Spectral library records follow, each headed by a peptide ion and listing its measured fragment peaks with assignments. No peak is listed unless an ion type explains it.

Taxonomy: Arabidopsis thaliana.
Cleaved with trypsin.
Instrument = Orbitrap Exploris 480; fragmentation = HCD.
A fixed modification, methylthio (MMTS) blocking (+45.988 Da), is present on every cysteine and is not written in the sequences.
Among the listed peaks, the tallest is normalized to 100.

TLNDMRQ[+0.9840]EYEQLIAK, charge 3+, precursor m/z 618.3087
129.103=8 = y1-H2O
130.087=5 = y1-NH3
136.076=11 = imm. Y
147.113=11 = y1
187.145=100 = a2
197.129=1 = b2-H2O
200.140=4 = y2-H2O
215.140=14 = b2
218.150=20 = y2
230.078=2 = int(ND)
258.109=1 = int(EQ)
331.234=7 = y3
444.319=3 = y4
517.218=1 = int(NDMR)
555.353=1 = y5-NH3
572.377=3 = y5
639.841=1 = y10 2+
701.421=2 = y6
705.360=16 = y11 2+
762.874=7 = y12 2+
810.890=2 = y13-H2O 2+
811.384=6 = y13-NH3 2+
819.895=43 = y13 2+
864.485=2 = y7
876.436=5 = y14 2+
989.441=1 = b8
1122.569=1 = y9
Assignment confidence: almost certain, 98%

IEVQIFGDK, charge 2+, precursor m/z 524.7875
120.081=22 = imm. F
129.103=20 = y1-H2O
130.087=9 = y1-NH3
147.113=19 = y1
173.056=3 = int(GD)
200.140=2 = int(VQ-CO)
201.124=5 = int(EV-CO)
211.109=6 = int(EV-H2O)
214.156=4 = int(QI-CO)
215.140=99 = a2
228.135=29 = int(VQ)
229.120=3 = int(EV)
233.166=4 = int(IF-CO)
242.151=4 = int(QI)
243.135=84 = b2
261.161=3 = int(IF)
262.141=15 = y2
319.162=31 = y3
320.126=4 = int(FGD)
339.168=12 = int(EVQ-H2O)
341.219=12 = int(VQI)
342.203=3 = b3
357.177=13 = int(EVQ)
433.210=4 = int(IFGD)
452.254=3 = b4-H2O
466.231=67 = y4
470.262=7 = b4
488.286=2 = int(VQIF)
579.316=47 = y5
689.362=9 = y6-H2O
690.348=23 = y6-NH3
707.375=32 = y6
788.434=3 = y7-H2O
806.444=100 = y7
917.475=12 = y8-H2O
935.486=56 = y8
Assignment confidence: almost certain, 99%

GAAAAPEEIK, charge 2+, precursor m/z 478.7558
129.066=60 = b2
129.103=68 = y1-H2O
130.086=25 = y1-NH3
147.113=42 = y1
200.104=67 = b3
243.146=15 = a4
260.198=11 = y2
271.140=30 = b4
308.172=22 = y5 2+
343.691=13 = y6 2+
356.146=35 = int(PEE)
389.240=10 = y3
427.184=10 = int(APEE)
469.232=19 = int(PEEI)
615.336=100 = y5
686.373=55 = y6
757.410=50 = y7
828.447=23 = y8
Assignment confidence: almost certain, 99%